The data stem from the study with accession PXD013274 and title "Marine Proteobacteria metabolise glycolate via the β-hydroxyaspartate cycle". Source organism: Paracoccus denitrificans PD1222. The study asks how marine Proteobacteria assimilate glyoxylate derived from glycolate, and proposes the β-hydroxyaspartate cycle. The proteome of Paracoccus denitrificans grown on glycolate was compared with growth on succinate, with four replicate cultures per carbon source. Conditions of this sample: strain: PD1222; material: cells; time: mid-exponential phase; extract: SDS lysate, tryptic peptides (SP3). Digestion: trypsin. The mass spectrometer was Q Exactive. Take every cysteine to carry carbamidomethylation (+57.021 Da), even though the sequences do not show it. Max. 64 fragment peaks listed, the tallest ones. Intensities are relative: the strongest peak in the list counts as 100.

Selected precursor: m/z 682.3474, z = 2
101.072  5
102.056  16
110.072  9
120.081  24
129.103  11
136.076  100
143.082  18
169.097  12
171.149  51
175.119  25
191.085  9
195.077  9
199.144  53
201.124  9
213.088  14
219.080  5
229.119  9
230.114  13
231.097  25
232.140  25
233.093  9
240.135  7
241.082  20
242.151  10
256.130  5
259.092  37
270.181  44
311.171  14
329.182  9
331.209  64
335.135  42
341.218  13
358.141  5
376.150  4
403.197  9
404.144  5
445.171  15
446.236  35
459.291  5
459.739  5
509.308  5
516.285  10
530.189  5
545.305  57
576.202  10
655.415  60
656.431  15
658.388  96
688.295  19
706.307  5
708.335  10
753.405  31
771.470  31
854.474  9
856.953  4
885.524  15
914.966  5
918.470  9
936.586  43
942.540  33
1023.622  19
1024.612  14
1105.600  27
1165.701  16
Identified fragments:
y_1	175.119
y_2	232.140
y_3	331.209
y_4	446.236
y_5	545.305
y_6	658.388
y_7	771.470
y_8	885.524
y_9	942.540
y_10	1105.600
b_2	259.092
b_6	706.307
b_2-H2O	241.082
b_3-H2O	404.144
b_6-H2O	688.295
a_1	102.056
a_2	231.097
internal YGN	335.135
internal NII	341.218
Imm-Y	136.076
Match: EEYGNIIVDVGR (99%)
Mods: none | Theoretical neutral mass: 1362.6779 Da | Precursor error: +1.7 ppm | Explained intensity: 51% | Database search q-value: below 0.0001 | From protein: Transcription termination/antitermination protein NusA (nusA, A1B585) | Stretches of unproven order: none